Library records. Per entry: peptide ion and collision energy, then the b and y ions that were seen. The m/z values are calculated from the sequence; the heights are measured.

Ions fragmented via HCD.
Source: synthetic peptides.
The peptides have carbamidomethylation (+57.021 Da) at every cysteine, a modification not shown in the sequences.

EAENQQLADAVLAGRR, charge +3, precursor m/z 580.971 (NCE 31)
```
175.119 <121> (y1)
201.087 <165> (b2)
371.738 <389> (y7(2+))
429.251 <134> (y8(2+))
464.770 <677> (y9(2+))
521.312 <933> (y10(2+))
585.341 <853> (y11(2+))
649.370 <551> (y12(2+))
706.392 <1000> (y13(2+))
770.913 <542> (y14(2+))
806.432 <176> (y15(2+))
```

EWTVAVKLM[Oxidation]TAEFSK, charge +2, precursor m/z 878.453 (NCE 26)
```
147.113 <828> (y1)
234.145 <771> (y2)
316.129 <537> (b2)
381.213 <725> (y3)
417.177 <792> (b3)
587.282 <1000> (b5)
814.446 <571> (b7)
1169.623 <682> (y10)
```

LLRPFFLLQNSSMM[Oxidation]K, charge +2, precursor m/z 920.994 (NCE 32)
```
147.113 <505> (y1)
227.175 <147> (b2)
294.148 <422> (y2)
383.277 <1000> (b3)
425.189 <257> (y3)
444.279 <113> (b7(2+))
500.821 <143> (b8(2+))
512.221 <217> (y4)
564.850 <168> (b9(2+))
621.872 <113> (b10(2+))
627.398 <164> (b5)
665.388 <275> (b11(2+))
713.296 <168> (y6)
774.466 <420> (b6)
841.354 <114> (y7)
887.550 <855> (b7)
1000.634 <924> (b8)
1128.693 <777> (b9)
1242.736 <359> (b10)
1329.768 <263> (b11)
1416.800 <275> (b12)
1547.840 <245> (b13)
```

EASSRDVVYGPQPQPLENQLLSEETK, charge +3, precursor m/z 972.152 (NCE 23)
```
147.113 <18> (y1)
201.087 <7> (b2)
248.160 <39> (y2)
377.203 <42> (y3)
506.246 <33> (y4)
532.754 <35> (b10(2+))
593.278 <170> (y5)
645.310 <165> (b12(2+))
693.836 <36> (b13(2+))
700.867 <443> (y12(2+))
706.362 <68> (y6)
745.348 <88> (b7)
757.865 <167> (b14(2+))
806.392 <29> (b15(2+))
813.423 <1000> (y14(2+))
819.446 <62> (y7)
844.416 <397> (b8)
862.934 <21> (b16(2+))
925.978 <131> (y16(2+))
927.455 <44> (b17(2+))
947.504 <36> (y8)
954.489 <296> (y17(2+))
1007.479 <434> (b9)
1036.021 <167> (y18(2+))
1048.506 <27> (b19(2+))
1061.547 <90> (y9)
1064.501 <219> (b10)
1085.555 <23> (y19(2+))
1105.048 <36> (b20(2+))
1161.590 <41> (b21(2+))
1190.590 <60> (y10)
1192.603 <13> (y21(2+))
1289.612 <618> (b12)
1303.674 <20> (y11)
1400.727 <561> (y12)
1514.723 <99> (b14)
1528.785 <17> (y13)
1625.838 <201> (y14)
```